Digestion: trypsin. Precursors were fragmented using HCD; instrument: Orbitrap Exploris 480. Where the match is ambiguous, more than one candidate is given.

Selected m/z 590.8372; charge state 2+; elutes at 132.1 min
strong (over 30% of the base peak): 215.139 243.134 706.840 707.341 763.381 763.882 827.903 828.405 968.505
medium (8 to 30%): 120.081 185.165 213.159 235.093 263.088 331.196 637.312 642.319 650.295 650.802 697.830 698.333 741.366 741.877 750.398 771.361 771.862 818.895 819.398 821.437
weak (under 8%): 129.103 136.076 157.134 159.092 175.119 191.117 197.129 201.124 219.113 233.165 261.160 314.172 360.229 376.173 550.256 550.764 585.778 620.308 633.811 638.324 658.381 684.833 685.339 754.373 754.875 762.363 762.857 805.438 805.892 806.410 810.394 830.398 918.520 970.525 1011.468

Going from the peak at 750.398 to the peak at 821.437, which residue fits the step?
A residue mass of 71.037, that of alanine (A), matches the observed gap of 71.039.

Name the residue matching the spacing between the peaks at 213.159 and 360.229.
Observed 147.070, residue mass 147.068, matched to phenylalanine (F).

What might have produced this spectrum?
VLFALC[Methylthio]SLLR - 98%

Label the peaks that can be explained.
y1 +R at 175.12; y5 at 637.31; y6 +L at 750.40; y7 +A at 821.44; y8 +F at 968.51; b2 +VL at 213.16; b3 +F at 360.23; b7-H2O at 762.36; a2 at 185.17; Imm-F at 120.08

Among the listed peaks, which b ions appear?
b2 and b3.

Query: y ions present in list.
y1, y5, y6, y7 and y8.

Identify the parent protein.
Nucleotide exchange factor SIL1 (Sil1, Q6P6S4), residues 293 to 302.